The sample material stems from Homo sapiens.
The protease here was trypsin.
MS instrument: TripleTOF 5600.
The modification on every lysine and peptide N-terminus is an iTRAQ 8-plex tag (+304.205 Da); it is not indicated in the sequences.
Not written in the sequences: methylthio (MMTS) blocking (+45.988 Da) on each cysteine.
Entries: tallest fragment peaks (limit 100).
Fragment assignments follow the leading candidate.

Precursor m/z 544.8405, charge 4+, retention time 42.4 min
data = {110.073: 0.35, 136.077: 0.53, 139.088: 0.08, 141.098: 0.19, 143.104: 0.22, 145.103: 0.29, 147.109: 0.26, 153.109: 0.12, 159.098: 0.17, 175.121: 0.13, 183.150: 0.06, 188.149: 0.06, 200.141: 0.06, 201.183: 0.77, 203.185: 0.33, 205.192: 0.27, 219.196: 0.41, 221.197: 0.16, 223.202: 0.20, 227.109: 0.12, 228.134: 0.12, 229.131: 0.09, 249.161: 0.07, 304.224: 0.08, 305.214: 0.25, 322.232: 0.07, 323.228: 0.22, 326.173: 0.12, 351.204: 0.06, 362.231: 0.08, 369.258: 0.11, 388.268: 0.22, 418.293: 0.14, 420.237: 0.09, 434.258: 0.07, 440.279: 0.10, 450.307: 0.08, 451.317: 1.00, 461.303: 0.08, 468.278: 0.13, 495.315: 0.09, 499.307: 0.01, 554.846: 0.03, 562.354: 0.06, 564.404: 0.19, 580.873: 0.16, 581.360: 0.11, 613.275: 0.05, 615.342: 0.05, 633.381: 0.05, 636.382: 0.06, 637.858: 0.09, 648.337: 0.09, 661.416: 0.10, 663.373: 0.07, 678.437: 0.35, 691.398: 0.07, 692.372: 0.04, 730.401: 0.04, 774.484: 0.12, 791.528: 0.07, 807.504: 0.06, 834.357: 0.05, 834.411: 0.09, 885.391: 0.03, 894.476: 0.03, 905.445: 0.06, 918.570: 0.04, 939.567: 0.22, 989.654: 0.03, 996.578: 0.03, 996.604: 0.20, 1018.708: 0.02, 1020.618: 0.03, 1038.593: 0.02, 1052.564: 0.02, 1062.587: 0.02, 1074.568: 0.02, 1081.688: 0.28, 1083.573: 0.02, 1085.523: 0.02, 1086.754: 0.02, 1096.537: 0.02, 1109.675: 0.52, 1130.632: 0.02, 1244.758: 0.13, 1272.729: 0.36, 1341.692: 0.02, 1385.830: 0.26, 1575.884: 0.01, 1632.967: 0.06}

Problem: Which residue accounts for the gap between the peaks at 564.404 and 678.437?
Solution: The match is asparagine (N): gap 114.033, residue mass 114.043.

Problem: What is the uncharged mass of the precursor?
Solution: By the relation M = (m/z − 1.00728) × 4, M is 2175.333 Da.

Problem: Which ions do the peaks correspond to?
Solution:
| m/z | ion |
|---|---|
| 451.317 | y1 +K |
| 564.404 | y2 +L |
| 678.437 | y3 +N |
| 791.528 | y4 +I |
| 369.258 | b1(2+) +K |
| 939.567 | b3 +SD |
| 996.604 | b4 +G |
| 1109.675 | b5 +I |
| 1272.729 | b6 +Y |
| 1385.830 | b7 +I |
| 661.416 | y3-NH3 |
| 807.504 | b2-NH3 |
| 136.077 | immonium Y |
| 305.214 | tag ion |

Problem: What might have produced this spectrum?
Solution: KSDGIYIINLK
Conf.: high, 99%